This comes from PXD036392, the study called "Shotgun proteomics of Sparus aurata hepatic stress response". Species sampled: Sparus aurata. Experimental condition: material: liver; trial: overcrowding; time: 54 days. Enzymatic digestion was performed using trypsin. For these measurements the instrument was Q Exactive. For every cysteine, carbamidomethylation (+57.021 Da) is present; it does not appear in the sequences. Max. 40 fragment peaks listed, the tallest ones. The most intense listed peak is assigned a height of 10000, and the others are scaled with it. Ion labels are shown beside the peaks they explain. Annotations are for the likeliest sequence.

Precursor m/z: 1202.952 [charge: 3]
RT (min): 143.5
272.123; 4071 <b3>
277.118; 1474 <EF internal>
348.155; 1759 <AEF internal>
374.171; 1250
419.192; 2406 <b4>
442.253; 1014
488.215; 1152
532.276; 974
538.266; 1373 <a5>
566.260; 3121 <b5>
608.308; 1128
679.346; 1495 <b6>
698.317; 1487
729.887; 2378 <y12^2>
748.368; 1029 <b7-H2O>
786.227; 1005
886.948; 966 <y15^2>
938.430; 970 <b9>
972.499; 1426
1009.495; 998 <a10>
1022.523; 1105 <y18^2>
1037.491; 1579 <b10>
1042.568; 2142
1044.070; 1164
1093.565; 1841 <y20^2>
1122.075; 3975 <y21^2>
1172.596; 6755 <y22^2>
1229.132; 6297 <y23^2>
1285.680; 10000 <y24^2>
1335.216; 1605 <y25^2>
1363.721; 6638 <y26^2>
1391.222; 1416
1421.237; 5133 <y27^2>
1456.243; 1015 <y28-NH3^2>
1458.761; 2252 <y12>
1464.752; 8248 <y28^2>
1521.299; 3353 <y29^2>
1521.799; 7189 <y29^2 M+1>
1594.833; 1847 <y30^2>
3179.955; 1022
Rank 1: AAEFFLSDGVIITGAATGLQADQQELREVSQSVR (90%)
Backbone bonds with an ion: 15 of 33; Protein: Zgc:162297 (zgc:162297, A0A671U2T2); Protein positions: 179-212; Organism: Sparus aurata; Residues whose order the peaks leave open: A1-E3, T17-L19, Q20-D22, Q23-R34